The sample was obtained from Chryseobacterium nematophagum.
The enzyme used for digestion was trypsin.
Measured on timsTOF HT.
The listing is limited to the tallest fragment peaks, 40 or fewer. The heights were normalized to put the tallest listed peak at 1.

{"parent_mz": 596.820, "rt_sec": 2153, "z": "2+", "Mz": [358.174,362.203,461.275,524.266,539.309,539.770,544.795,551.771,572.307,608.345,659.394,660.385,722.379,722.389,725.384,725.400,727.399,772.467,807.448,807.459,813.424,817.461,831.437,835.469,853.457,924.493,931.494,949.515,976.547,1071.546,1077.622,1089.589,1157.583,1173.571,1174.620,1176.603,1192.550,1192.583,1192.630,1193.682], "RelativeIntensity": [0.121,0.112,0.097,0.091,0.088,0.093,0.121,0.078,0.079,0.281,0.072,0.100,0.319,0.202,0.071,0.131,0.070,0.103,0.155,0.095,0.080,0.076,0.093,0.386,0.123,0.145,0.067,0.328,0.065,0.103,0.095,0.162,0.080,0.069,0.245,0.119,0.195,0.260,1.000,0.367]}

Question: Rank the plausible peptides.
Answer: DKNLNFVNTK [very high, 99%]

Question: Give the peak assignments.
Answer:
* 358.174 = b3
* 362.203 = y3
* 461.275 = y4
* 539.309 = y9 2+
* 608.345 = y5
* 722.379 = y6
* 813.424 = b7-H2O
* 817.461 = y7-H2O
* 831.437 = b7
* 835.469 = y7
* 931.494 = y8-H2O
* 949.515 = y8
* 1077.622 = y9
* 1192.630 = prec